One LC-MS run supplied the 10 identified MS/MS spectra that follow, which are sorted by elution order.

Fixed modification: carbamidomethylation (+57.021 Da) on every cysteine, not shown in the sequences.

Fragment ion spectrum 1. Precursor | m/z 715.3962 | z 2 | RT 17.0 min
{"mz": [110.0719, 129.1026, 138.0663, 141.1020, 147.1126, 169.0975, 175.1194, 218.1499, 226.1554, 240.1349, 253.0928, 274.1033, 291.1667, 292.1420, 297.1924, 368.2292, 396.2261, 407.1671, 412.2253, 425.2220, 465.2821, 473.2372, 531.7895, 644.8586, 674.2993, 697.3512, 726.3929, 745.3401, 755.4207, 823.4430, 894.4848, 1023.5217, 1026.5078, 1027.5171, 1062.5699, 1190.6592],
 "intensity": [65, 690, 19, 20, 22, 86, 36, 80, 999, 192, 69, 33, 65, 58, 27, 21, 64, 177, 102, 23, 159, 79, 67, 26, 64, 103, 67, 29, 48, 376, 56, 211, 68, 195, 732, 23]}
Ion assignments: 1062.57 y(11) | 823.44 y(8) | 240.13 b(3) | 465.28 b(5) | 412.23 y(8)++ | 531.79 y(11)++ | 726.39 y(7) | 894.48 y(9) | 175.12 y(1) | 297.19 internal-APK | 1190.66 y(12) | 368.23 b(4)
Proposed peptide: AAPKPAAPPTAPNAR
Confidence in the match: secure, 99%
Alternatives: none

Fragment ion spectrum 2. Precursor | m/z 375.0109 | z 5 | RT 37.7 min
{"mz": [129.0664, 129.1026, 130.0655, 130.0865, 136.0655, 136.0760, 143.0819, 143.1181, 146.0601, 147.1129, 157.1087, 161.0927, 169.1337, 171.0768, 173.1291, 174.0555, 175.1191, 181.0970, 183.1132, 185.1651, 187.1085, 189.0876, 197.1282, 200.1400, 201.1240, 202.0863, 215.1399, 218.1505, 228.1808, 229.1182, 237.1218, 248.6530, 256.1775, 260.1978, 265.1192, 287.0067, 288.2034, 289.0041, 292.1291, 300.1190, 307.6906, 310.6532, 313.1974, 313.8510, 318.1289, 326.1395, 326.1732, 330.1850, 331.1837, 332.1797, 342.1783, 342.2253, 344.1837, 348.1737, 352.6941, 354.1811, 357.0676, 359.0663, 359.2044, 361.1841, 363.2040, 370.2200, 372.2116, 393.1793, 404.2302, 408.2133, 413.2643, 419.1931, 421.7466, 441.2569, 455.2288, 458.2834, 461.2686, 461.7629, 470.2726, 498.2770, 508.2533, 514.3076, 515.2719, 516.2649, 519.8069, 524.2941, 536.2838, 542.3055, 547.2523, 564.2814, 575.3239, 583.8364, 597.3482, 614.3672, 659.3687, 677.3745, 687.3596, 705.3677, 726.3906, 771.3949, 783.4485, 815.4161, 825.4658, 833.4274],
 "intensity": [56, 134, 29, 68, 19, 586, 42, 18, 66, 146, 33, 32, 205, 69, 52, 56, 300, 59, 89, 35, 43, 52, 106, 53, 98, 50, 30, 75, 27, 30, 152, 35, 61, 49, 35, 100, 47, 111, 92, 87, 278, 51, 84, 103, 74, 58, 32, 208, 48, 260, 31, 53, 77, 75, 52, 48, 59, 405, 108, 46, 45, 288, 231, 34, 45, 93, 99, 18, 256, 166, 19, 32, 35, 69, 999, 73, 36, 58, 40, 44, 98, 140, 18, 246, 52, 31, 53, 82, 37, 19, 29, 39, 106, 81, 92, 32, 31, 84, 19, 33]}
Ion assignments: 470.27 y(8)++ | 136.08 Imm-Y | 175.12 y(1) | 370.22 b(4) | 307.69 y(5)++ | 421.75 y(7)++ | 542.31 b(6) | 372.21 y(6)++ | 169.13 internal-VP-CO | 441.26 b(5) | 237.12 internal-TY-CO | 524.29 b(6)-H2O | 359.20 y(3) | 197.13 internal-VP | 687.36 b(7)-H2O | 313.85 y(8)+++ | 413.26 a(5) | 201.12 internal-VE-CO | 519.81 y(9)++ | 408.21 b(8)-H2O++ | 726.39 y(6)-NH3 | 292.13 internal-YQ | 313.20 b(3) | 815.42 b(8)-H2O | 583.84 y(10)++ | 705.37 b(7) | 344.18 b(7)-H2O++ | 498.28 y(4)-NH3 | 461.76 y(8)-NH3++ | 256.18 b(2) | 514.31 a(6) | 129.07 internal-GA | 575.32 y(10)-NH3++ | 342.23 a(4) | 363.20 y(6)-H2O++ | 677.37 a(7) | 597.35 y(5)-NH3 | 461.27 y(8)-H2O++ | 265.12 internal-TY | 393.18 internal-TYQ | 833.43 b(8) | 157.11 y(1)-H2O | 326.17 internal-PVE | 342.18 y(3)-NH3 | 229.12 internal-VE | 228.18 a(2) | 825.47 y(7)-NH3
Proposed peptide: RVGGATYQVPVEVRPSR
Confidence in the match: secure, 99%
Alternatives: none

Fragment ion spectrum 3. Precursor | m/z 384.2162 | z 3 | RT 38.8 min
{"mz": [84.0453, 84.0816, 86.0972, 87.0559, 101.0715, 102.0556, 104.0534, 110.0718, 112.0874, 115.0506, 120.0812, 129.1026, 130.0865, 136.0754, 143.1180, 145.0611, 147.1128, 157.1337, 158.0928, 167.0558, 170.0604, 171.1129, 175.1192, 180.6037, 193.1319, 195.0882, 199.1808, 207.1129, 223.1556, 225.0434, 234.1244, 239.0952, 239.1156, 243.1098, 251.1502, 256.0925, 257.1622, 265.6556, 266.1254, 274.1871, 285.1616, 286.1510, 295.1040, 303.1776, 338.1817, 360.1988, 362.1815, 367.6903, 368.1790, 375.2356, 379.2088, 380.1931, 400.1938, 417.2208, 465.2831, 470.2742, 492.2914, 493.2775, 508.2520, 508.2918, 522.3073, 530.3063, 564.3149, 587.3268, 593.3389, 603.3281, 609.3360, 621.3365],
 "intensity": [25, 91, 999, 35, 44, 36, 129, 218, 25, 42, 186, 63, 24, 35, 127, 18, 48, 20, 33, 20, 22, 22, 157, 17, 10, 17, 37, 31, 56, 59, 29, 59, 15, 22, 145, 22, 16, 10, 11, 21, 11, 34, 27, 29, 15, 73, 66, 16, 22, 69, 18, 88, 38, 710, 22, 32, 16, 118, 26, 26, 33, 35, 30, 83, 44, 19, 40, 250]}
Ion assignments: 86.10 Imm-L/I | 417.22 y(4) | 621.34 b(6) | 110.07 Imm-H | 175.12 y(1) | 251.15 b(2) | 143.12 internal-GI-CO | 493.28 b(4) | 380.19 b(3) | 587.33 y(6) | 360.20 y(3) | 362.18 b(3)-H2O | 223.16 a(2) | 593.34 a(6) | 101.07 Imm-Q | 115.05 internal-GG | 400.19 y(4)-NH3 | 102.06 Imm-E | 87.06 internal-GG-CO | 530.31 y(5) | 286.15 y(2)-NH3 | 158.09 y(1)-NH3 | 564.31 b(5) | 303.18 y(2) | 112.09 Imm-R-NH3 | 84.05 Imm-E-H2O | 243.11 internal-GGQ | 171.11 internal-GI | 465.28 a(4) | 603.33 b(6)-H2O | 180.60 y(3)++ | 265.66 y(5)++
Proposed peptide: HLELAGIGGQR
Confidence in the match: secure, 99%
Alternatives: none

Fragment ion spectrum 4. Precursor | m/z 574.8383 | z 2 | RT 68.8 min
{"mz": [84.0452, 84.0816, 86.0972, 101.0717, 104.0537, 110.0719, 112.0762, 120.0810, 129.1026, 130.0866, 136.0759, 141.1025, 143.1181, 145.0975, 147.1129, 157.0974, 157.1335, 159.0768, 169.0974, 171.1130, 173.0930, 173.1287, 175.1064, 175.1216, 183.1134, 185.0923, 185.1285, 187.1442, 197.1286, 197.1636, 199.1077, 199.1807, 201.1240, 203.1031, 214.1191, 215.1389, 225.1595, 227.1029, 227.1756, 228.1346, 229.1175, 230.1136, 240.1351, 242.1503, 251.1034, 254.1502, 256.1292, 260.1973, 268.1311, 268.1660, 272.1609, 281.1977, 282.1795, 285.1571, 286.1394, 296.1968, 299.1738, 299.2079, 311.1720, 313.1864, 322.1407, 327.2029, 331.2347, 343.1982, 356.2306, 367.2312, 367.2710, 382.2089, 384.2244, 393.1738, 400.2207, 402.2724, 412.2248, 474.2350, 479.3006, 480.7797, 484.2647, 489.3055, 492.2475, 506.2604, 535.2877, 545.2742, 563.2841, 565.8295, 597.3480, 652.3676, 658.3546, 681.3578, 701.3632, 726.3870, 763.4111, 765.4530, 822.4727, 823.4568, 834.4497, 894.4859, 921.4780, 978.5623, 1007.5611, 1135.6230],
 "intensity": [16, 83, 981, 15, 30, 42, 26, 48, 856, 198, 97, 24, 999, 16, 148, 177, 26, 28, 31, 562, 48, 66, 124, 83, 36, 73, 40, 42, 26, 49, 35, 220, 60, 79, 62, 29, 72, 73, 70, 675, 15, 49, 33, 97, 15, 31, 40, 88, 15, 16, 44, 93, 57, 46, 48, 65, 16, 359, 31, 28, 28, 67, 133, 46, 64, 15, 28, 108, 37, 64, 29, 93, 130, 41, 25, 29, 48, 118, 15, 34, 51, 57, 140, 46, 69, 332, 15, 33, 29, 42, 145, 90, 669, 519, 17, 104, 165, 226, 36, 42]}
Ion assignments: 143.12 a(2) | 86.10 Imm-L/I | 129.10 y(1)-H2O | 228.13 b(3) | 822.47 y(8) | 171.11 b(2) | 299.21 a(4) | 652.37 y(6) | 978.56 y(10) | 130.09 y(1)-NH3 | 157.10 internal-GV | 147.11 y(1) | 331.23 y(3) | 489.31 y(5) | 136.08 Imm-Y | 402.27 y(4) | 765.45 y(7) | 260.20 y(2) | 84.08 Imm-K-NH3 | 327.20 b(4) | 356.23 a(5) | 214.12 internal-GVG | 230.11 internal-SAA | 565.83 precursor-H2O++ | 343.20 internal-SAAI | 185.13 internal-AI | 384.22 b(5) | 480.78 y(10)-H2O++ | 322.14 internal-YSA | 159.08 internal-SA | 157.13 internal-AI-CO | 479.30 b(6)-H2O | 251.10 internal-YS
Proposed peptide: GLGVGIYSAAIK
Confidence in the match: secure, 99%
Alternatives: none

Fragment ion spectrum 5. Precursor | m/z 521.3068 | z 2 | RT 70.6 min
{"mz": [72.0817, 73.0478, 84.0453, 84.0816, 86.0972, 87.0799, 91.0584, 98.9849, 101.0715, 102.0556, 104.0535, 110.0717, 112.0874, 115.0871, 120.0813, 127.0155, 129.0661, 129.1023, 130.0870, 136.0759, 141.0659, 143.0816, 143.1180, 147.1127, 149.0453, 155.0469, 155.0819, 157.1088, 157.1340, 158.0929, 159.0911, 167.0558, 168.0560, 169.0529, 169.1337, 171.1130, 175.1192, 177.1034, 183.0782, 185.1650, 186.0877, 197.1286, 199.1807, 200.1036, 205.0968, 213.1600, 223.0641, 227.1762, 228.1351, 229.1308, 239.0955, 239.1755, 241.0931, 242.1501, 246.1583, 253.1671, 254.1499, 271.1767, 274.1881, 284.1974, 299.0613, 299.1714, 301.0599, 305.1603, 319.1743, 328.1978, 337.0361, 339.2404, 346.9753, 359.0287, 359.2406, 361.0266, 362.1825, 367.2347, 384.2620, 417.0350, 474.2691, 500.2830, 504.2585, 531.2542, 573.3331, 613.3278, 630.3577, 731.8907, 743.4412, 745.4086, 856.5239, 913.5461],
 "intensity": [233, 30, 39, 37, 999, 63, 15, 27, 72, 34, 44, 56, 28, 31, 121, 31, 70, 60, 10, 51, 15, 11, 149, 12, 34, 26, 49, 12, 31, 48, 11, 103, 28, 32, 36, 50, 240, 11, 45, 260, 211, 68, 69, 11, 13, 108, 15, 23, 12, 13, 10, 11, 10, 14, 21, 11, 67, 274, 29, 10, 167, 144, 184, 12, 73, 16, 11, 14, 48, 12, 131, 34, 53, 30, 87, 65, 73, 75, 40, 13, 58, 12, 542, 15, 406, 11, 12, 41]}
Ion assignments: 86.10 Imm-L/I | 630.36 y(6) | 743.44 y(7) | 271.18 a(4) | 175.12 y(1) | 72.08 Imm-V | 186.09 b(3) | 143.12 internal-GL-CO | 299.17 b(4) | 359.24 y(3) | 474.27 y(4) | 101.07 a(2) | 129.07 b(2) | 199.18 internal-LL-CO | 573.33 y(5) | 171.11 internal-GL | 158.09 a(3) | 913.55 y(9) | 112.09 Imm-R-NH3 | 227.18 internal-LL | 246.16 y(2) | 242.15 internal-AGL | 229.13 y(2)-NH3 | 613.33 y(6)-NH3 | 157.11 y(1)-H2O | 856.52 y(8) | 284.20 internal-GLL
Proposed peptide: GAGLLGVDIAR
Confidence in the match: secure, 99%
Alternatives: none

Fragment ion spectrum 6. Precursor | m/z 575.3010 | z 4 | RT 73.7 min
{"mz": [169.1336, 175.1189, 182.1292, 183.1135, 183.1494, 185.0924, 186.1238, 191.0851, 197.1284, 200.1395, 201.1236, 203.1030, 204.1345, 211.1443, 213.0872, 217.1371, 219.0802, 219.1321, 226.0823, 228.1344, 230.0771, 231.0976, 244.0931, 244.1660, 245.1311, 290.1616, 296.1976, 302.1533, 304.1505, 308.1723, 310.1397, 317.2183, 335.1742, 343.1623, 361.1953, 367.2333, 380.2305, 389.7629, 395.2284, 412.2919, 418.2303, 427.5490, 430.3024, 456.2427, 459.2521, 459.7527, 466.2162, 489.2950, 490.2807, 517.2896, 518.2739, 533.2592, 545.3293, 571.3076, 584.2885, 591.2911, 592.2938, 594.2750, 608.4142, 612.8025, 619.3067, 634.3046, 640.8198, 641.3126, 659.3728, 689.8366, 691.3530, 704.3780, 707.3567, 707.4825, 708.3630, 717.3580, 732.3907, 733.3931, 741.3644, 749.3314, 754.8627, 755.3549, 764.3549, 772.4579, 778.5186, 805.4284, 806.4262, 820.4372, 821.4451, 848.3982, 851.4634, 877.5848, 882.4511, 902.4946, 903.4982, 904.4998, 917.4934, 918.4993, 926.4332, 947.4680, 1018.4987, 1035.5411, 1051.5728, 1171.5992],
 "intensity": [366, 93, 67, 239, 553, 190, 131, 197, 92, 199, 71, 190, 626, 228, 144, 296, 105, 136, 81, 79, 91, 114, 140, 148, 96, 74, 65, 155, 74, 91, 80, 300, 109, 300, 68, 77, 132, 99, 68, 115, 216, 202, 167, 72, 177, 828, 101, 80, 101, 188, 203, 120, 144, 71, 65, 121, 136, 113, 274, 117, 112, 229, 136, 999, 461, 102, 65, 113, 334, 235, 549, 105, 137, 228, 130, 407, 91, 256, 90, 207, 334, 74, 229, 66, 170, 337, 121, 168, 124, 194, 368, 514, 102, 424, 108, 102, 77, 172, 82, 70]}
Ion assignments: 641.31 b(13)-NH3++ | 204.13 y(2) | 659.37 y(6) | 903.50 y(8) | 317.22 y(3) | 343.16 internal-IND | 755.35 b(15)-NH3++ | 772.46 y(7) | 518.27 b(5)-NH3 | 200.14 a(2) | 517.29 b(5)-H2O | 430.30 y(4) | 545.33 y(5) | 640.82 b(13)-H2O++ | 380.23 b(4)-H2O | 186.12 y(2)-H2O | 882.45 y(17)++ | 612.80 b(12)-NH3++ | 412.29 y(4)-H2O | 926.43 b(18)-NH3++ | 689.84 b(14)-NH3++ | 308.17 internal-GIH | 754.86 b(15)-H2O++ | 228.13 b(2) | 456.24 internal-INDL | 584.29 b(11)-NH3++ | 296.20 internal-PVV
Proposed peptide: QVGIHPVVCHGGGPMINDLLGK
Confidence in the match: probable, 90%
Alternatives: none
Looks chimeric with: IMGIISDELR [z=2] - 175.12 y(1) | 245.13 b(2) | 302.15 b(3) | 619.31 y(5) | 732.39 y(6) | 902.49 y(8)

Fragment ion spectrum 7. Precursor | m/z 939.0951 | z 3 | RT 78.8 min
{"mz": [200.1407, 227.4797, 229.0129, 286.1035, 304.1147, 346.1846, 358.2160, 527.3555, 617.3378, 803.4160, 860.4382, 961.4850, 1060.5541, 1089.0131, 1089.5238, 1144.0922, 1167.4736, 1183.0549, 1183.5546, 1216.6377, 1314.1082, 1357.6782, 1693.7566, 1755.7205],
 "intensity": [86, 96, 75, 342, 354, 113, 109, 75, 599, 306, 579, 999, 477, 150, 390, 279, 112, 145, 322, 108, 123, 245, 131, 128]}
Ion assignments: 961.49 y(9) | 617.34 y(6) | 860.44 y(8) | 1060.55 y(10) | 304.11 b(3) | 286.10 b(3)-H2O | 1183.55 y(22)++ iso1 | 803.42 y(7) | 1089.01 y(20)++ | 1183.05 y(22)++ | 1755.72 b(16) | 1314.11 y(24)++ | 346.18 y(3) | 1167.47 b(10) | 1216.64 y(12)
Proposed peptide: STDFGMQEDRPYGDGVVTGWGTINGR
Confidence in the match: probable, 90%
Alternatives: none

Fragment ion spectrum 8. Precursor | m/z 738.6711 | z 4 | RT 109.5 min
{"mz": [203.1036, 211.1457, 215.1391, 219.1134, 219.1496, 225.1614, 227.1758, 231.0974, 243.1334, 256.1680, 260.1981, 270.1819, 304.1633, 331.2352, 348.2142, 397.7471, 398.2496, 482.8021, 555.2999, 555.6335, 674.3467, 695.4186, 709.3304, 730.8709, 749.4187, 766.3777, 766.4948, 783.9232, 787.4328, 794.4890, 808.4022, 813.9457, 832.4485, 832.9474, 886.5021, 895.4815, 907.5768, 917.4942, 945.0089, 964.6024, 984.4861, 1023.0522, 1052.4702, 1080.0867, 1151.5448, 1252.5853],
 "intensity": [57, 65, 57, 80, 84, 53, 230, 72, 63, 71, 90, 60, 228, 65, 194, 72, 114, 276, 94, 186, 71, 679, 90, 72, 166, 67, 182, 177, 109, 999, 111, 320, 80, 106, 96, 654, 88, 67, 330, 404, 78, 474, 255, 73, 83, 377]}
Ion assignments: 794.49 b(8) | 695.42 b(7) | 895.48 y(17)++ | 1023.05 y(20)++ | 964.60 b(10) | 945.01 y(18)++ | 813.95 y(16)++ | 482.80 b(10)++ | 348.21 b(7)++ | 766.49 a(8) | 749.42 y(15)++ | 260.20 y(2) | 907.58 b(9) | 397.75 b(8)++ | 256.17 internal-GVV | 211.15 internal-PL | 331.24 y(3) | 270.18 internal-LGV
Proposed peptide: RVATPLGVIGVVYESRPNVTADAAALALK
Confidence in the match: probable, 90%
Alternatives: none

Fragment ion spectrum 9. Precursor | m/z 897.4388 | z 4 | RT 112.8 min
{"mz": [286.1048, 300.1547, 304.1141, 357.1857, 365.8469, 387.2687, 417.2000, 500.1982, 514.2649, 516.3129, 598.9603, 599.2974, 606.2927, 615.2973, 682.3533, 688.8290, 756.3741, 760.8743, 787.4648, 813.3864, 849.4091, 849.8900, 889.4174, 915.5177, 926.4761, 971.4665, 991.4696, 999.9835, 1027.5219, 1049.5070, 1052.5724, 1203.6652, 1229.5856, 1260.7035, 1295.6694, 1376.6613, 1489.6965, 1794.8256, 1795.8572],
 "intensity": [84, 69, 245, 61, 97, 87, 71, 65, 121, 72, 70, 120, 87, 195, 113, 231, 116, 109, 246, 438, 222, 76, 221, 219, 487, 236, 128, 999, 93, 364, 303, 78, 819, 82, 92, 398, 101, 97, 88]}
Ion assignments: 999.98 y(18)++ | 1229.59 b(11) | 926.48 b(8) | 813.39 b(7) | 1376.66 b(12) | 1049.51 y(19)++ | 1052.57 y(9) | 787.46 y(7) | 304.11 internal-TSD | 971.47 y(17)++ | 688.83 b(12)++ | 849.41 y(15)++ | 889.42 y(16)-NH3++ | 915.52 y(8) | 615.30 b(11)++ | 991.47 y(18)-NH3++ | 514.26 b(9)++ | 599.30 y(16)+++ iso1 | 756.37 y(13)++ | 682.35 b(6) | 1027.52 b(9) | 1295.67 y(11) | 606.29 b(11)-H2O++ | 387.27 y(3) | 286.10 internal-TSD-H2O | 516.31 y(4) | 417.20 internal-LTSD | 598.96 y(16)+++ | 500.20 internal-PGETD | 357.19 b(3)
Proposed peptide: EARPDIMLTSDFIVGFPGETDQDHQGTLELVR
Confidence in the match: secure, 99%
Alternatives: none

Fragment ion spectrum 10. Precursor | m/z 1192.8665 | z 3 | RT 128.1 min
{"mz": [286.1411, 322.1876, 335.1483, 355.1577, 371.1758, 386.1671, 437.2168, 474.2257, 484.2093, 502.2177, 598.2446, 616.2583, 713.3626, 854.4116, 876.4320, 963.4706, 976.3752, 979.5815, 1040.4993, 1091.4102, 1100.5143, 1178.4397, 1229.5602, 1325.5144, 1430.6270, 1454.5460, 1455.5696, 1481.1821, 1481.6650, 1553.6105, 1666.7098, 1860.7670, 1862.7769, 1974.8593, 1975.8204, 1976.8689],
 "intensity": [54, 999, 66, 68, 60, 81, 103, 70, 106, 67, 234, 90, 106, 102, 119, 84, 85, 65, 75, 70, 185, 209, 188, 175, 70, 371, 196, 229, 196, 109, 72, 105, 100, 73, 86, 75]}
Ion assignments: 1454.55 y(11) | 1178.44 y(9) | 1325.51 y(10) | 1553.61 y(12) | 854.41 b(9)-NH3 | 976.38 y(7) | 1666.71 y(13) | 1091.41 y(8) | 335.15 y(2) | 286.14 b(3)
Proposed peptide: DAVFNGPGLPVMGNAQGDAVLVEFSDYNCGFCR
Confidence in the match: probable, 90%
Alternatives: none

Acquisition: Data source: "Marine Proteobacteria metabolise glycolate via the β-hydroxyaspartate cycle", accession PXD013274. The sample was obtained from Paracoccus denitrificans PD1222. Sample details: strain: PD1222; material: cells; time: mid-exponential phase; extract: SDS lysate, tryptic peptides (SP3). The protein sample was treated with trypsin for digestion. MS instrument: Q Exactive.